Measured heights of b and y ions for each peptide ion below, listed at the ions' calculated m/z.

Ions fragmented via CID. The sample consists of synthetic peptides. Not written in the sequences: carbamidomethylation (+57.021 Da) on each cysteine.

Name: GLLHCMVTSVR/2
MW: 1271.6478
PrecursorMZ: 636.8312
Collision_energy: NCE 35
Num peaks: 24
274.187 1 y2
281.171 1 y5^2
284.197 1 b3
291.147 1 b5^2
361.219 6 y3
406.201 1 b7^2
421.256 14 b4
426.707 2 y7^2
462.267 19 y4
495.236 100 y8^2
500.241 2 b9^2
551.778 42 y9^2
561.336 11 y5
581.286 13 b5
608.320 4 y10^2
692.376 31 y6
712.327 5 b6
811.395 13 b7
852.407 83 y7
912.443 5 b8
989.466 28 y8
999.475 2 b9
1098.543 3 b10
1102.550 2 y9

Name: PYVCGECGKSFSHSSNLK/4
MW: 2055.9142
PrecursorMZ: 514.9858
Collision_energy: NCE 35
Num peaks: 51
147.113 1 y1
229.126 1 y6^3
231.140 1 y4^2
258.136 1 y7^3
260.197 2 y2
261.123 12 b2
274.656 1 y5^2
307.159 1 y8^3
343.185 5 y6^2
360.192 5 b3
374.240 1 y3
378.868 1 y10^3
386.701 3 y7^2
397.875 1 y11^3
451.219 11 y12^3
460.235 2 y8^2
461.272 6 y4
503.751 20 y9^2
520.222 3 b4
526.220 2 b9^2
532.891 2 b14^3
548.304 18 y5
561.901 3 b15^3
566.584 42 y15^3
567.799 2 y10^2
569.736 2 b10^2
577.244 2 b5
596.309 6 y11^2
599.607 100 y16^3
599.915 100 b16^3
637.610 7 b17^3
653.961 38 y17^3
676.325 10 y12^2
685.363 4 y6
686.787 4 b12^2
706.286 6 b6
740.846 1 y13^2
755.316 1 b13^2
769.357 18 y14^2
772.395 2 y7
798.832 1 b14^2
849.372 11 y15^2
866.317 1 b7
898.906 1 y16^2
899.370 4 b16^2
919.463 1 y8
923.339 1 b8
980.438 1 y17^2
1006.495 1 y9
1051.434 1 b9
1191.612 1 y11

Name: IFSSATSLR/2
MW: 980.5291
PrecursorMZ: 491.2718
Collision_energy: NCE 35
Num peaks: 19
175.119 1 y1
238.645 1 y4^2
261.160 33 b2
274.164 1 y5^2
288.203 1 y2
348.192 6 b3
361.196 1 y7^2
375.235 5 y3
434.730 3 y8^2
435.224 3 b4
476.283 14 y4
506.261 5 b5
547.320 6 y5
607.309 2 b6
634.352 9 y6
694.341 1 b7
721.384 100 y7
807.425 1 b8
868.452 4 y8

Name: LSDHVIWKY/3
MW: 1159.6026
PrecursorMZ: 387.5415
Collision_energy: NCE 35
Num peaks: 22
182.081 6 y1
201.123 3 b2
227.108 1 b4^2
276.642 3 b5^2
305.173 1 y4^2
310.176 2 y2
316.150 1 b3
333.184 2 b6^2
354.708 2 y5^2
423.237 4 y6^2
426.224 1 b7^2
453.209 4 b4
480.751 17 y7^2
490.272 1 b8^2
496.255 7 y3
524.267 100 y8^2
552.278 3 b5
609.340 5 y4
665.362 1 b6
708.408 1 y5
845.467 1 y6
851.441 1 b7

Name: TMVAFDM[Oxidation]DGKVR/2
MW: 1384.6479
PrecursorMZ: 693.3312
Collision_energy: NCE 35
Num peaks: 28
233.095 18 b2
274.187 7 y2
332.164 16 b3
361.187 2 y6^2
402.282 5 y3
403.201 23 b4
418.700 4 y7^2
459.304 31 y4
492.234 18 y8^2
527.753 62 y9^2
550.269 8 b5
556.741 7 b10^2
574.331 15 y5
577.287 100 y10^2
606.275 3 b11^2
642.807 19 y11^2
665.296 20 b6
721.366 39 y6
812.332 2 b7
836.393 56 y7
927.359 10 b8
983.461 56 y8
984.380 29 b9
1054.499 61 y9
1112.475 5 b10
1153.567 21 y10
1211.543 10 b11
1284.608 1 y11

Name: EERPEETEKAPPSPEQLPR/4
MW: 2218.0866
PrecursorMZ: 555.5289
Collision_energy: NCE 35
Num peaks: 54
175.119 1 y1
193.132 1 y3^2
208.100 1 b3^2
257.161 2 y4^2
259.092 1 b2
272.172 6 y2
321.682 1 y5^2
370.208 100 y6^2
385.256 12 y3
400.523 1 b10^3
407.231 1 y11^3
415.194 1 b3
432.874 1 b11^3
436.193 1 b7^2
450.245 1 y12^3
462.251 1 y8^2
465.225 2 b12^3
483.928 2 y13^3
494.235 10 b13^3
512.246 2 b4
513.314 28 y4
526.586 1 b14^3
526.942 1 y14^3
546.296 2 y10^2
569.600 6 b15^3
569.956 6 y15^3
600.281 3 b10^2
602.307 1 y16^3
610.343 3 y11^2
612.287 6 b16^3
641.289 1 b5
642.357 7 y5
648.807 2 b11^2
649.981 5 b17^3
654.341 2 y17^3
674.865 37 y12^2
682.332 1 b18^3
697.333 2 b12^2
697.355 2 y18^3
725.388 2 y13^2
739.410 13 y6
740.849 85 b13^2
770.332 1 b6
789.376 1 b14^2
789.910 1 y14^2
826.442 1 y7
853.897 2 b15^2
854.431 3 y15^2
871.379 1 b7
917.926 2 b16^2
923.495 1 y8
974.468 1 b17^2
1000.422 1 b8
1199.554 1 b10

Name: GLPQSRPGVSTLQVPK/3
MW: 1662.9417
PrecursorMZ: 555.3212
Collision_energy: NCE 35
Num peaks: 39
171.113 4 b2
172.121 1 y3^2
236.150 1 y4^2
244.166 2 y2
268.166 1 b3
320.182 4 b6^2
343.216 2 y6^2
343.234 2 y3
386.732 2 y7^2
396.224 2 b4
397.219 1 b8^2
436.266 2 y8^2
446.754 7 b9^2
471.293 4 y4
483.256 4 b5
490.270 8 b10^2
513.303 12 y10^2
540.793 13 b11^2
584.377 4 y5
591.354 9 y11^2
597.336 3 b12^2
634.870 21 y12^2
639.357 5 b6
661.365 5 b13^2
685.424 3 y6
698.899 8 y13^2
710.899 8 b14^2
736.410 1 b7
747.425 100 y14^2
759.425 7 b15^2
772.456 6 y7
793.432 1 b8
871.525 1 y8
892.500 1 b9
928.546 1 y9
979.532 1 b10
1025.599 2 y10
1080.580 1 b11
1181.700 1 y11

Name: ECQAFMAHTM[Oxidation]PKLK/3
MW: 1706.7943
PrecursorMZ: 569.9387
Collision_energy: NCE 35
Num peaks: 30
243.176 2 y4^2
260.197 2 y2
290.081 3 b2
316.694 1 y5^2
367.217 1 y6^2
388.292 1 y3
435.747 1 y7^2
471.266 37 y8^2
485.345 8 y4
488.194 2 b8^2
489.176 2 b4
536.786 51 y9^2
538.718 5 b9^2
610.320 100 y10^2
632.380 1 y5
636.245 1 b5
645.839 82 y11^2
660.762 1 b11^2
709.868 62 y12^2
724.810 1 b12^2
733.428 1 y6
767.285 1 b6
781.352 4 b13^2
789.883 11 y13^2
838.322 1 b7
870.487 1 y7
941.524 1 y8
975.381 1 b8
1076.429 1 b9
1223.464 1 b10

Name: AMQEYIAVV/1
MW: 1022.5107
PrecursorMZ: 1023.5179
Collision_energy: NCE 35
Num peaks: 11
331.143 1 b3
401.276 1 y4
460.186 1 b4
564.339 1 y5
623.249 3 b5
693.382 1 y6
736.333 11 b6
807.371 24 b7
821.440 1 y7
906.439 100 b8
952.481 1 y8

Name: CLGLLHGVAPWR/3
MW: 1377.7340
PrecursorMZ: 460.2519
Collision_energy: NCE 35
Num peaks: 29
175.119 4 y1
181.103 1 y2^2
265.148 1 y4^2
274.122 9 b2
331.143 4 b3
343.193 1 y6^2
347.689 9 b6^2
361.198 1 y2
376.200 5 b7^2
411.722 15 y7^2
425.734 4 b8^2
444.228 5 b4
458.251 1 y3
468.264 10 y8^2
509.779 1 b10^2
524.806 8 y9^2
529.288 10 y4
553.317 100 y10^2
557.312 2 b5
602.818 2 b11^2
609.859 10 y11^2
628.357 2 y5
685.378 13 y6
694.370 4 b6
751.392 1 b7
822.437 1 y7
850.460 1 b8
921.497 1 b9
935.521 1 y8

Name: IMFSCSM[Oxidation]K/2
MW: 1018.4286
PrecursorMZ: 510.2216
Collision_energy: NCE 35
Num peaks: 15
147.113 1 y1
245.132 21 b2
294.148 1 y2
381.180 2 y3
388.159 11 y6^2
392.200 4 b3
453.680 5 y7^2
479.232 2 b4
541.211 4 y4
628.243 14 y5
639.263 1 b5
726.295 1 b6
775.311 100 y6
873.330 2 b7
906.352 6 y7